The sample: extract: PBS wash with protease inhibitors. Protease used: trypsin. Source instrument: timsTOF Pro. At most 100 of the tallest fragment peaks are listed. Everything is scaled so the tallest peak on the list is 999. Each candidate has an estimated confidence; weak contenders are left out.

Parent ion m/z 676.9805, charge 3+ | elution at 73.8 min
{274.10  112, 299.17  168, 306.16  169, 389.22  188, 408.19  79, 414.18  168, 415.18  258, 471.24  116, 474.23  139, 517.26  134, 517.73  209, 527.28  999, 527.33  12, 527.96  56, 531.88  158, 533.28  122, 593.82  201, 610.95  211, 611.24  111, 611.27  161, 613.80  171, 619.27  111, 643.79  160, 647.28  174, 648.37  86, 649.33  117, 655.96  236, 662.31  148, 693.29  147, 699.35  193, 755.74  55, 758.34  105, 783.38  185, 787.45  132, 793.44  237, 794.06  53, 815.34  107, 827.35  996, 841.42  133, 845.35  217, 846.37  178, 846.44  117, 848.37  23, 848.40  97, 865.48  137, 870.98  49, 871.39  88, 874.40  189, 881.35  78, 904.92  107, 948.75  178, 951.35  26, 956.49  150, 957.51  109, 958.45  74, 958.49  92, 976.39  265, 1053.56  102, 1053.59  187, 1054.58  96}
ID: HNLMDFSMPYFIQVMR (0.50) or HNIMDFSMPYFIQVMR (0.50)
The I/L forms fit the peaks equally well.
Annotated peaks (best match): {"y2": 306.16, "y4": 533.28, "y6": 793.44, "y7": 956.49, "y8": 1053.56, "y8^2": 527.28, "b5": 611.27, "b6": 758.34, "b7": 845.35, "b8": 976.39, "b7-18": 827.35, "b7-18^2": 414.18, "internal FIQ": 389.22, "internal PYFIQ": 649.33}